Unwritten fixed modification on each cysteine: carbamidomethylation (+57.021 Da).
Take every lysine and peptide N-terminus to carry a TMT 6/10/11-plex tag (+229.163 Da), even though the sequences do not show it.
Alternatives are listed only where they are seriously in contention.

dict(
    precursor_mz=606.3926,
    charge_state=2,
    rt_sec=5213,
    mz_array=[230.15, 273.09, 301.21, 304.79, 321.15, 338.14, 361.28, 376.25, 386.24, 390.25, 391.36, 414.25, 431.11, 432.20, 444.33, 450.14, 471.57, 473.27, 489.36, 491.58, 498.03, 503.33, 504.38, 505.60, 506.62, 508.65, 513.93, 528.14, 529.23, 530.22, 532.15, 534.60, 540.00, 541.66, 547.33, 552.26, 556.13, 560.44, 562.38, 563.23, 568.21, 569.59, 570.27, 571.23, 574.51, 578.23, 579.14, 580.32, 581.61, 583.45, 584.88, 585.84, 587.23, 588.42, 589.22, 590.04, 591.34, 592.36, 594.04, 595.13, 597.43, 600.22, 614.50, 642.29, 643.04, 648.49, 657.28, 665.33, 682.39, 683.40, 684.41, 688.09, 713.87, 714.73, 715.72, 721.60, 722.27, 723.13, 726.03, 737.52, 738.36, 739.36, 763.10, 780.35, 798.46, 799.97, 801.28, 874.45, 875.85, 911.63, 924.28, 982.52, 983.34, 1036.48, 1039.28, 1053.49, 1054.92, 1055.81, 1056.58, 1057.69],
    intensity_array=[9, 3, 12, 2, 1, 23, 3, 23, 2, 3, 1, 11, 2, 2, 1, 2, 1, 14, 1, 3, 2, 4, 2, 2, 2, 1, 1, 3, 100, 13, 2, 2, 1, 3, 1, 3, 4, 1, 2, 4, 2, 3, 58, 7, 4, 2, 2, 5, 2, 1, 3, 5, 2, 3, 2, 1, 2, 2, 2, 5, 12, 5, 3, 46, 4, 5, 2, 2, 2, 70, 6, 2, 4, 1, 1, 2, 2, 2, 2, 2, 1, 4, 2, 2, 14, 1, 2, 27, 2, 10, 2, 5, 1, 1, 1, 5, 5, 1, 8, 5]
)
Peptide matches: {"AIDLPPK": "99%"}
Calculated mass: 1210.7691 Da
Mass error: +1.3 ppm
Intensity explained: 61%
Cleavages seen: 6 of 6
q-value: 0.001
Organism: Paratrimastix pyriformis
Residues whose order the peaks leave open: none
Assigned peaks:
* 376.25 = y1
* 473.27 = y2
* 570.27 = y3
* 683.40 = y4
* 798.46 = y5
* 911.63 = y6
* 301.21 = b1
* 414.25 = b2
* 529.23 = b3
* 642.29 = b4
* 739.36 = b5
* 552.26 = y3-H2O
* 273.09 = a1
* 386.24 = a2
* 597.43 = precursor-H2O^2
* 530.22 = b3 isotope
* 571.23 = y3 isotope
* 684.41 = y4 isotope

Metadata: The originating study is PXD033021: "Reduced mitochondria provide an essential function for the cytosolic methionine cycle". The sample was taken from Paratrimastix pyriformis. Sample details: material: cells; tmt channels: differential centrifugation subcellular fractions (LOPIT). enzyme=trypsin. Spectra from Orbitrap Fusion, fragmentation method CID. Expect fragment mass errors of up to 0.5 m/z.